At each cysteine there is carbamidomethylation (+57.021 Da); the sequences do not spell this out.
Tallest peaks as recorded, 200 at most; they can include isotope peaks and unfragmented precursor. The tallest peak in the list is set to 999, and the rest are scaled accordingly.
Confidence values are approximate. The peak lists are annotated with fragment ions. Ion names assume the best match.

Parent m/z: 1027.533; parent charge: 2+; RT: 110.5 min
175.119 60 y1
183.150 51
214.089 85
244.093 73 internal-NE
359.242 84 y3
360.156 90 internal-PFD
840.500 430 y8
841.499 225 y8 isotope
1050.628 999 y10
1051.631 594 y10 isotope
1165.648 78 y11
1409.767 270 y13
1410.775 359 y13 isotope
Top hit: LSSNENPFDPLPGVVEALR
Reliability: strong, 90%
Mods: none | Theoretical neutral mass: 2053.0480 Da | Observed mass: 2053.051 Da | Stretches of unproven order: L1-N6, P7-F8, P10-L11, P12-E16, A17-L18

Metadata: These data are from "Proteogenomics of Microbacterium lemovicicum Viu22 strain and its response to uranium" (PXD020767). The sample was obtained from Microbacterium sp. LEw-1055. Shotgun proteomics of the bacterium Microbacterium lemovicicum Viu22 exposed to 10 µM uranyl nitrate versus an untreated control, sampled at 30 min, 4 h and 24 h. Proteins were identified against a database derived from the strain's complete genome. Sample details: strain: Viu22. The peptides come from proteins digested with trypsin. Spectra were acquired on Q Exactive HF.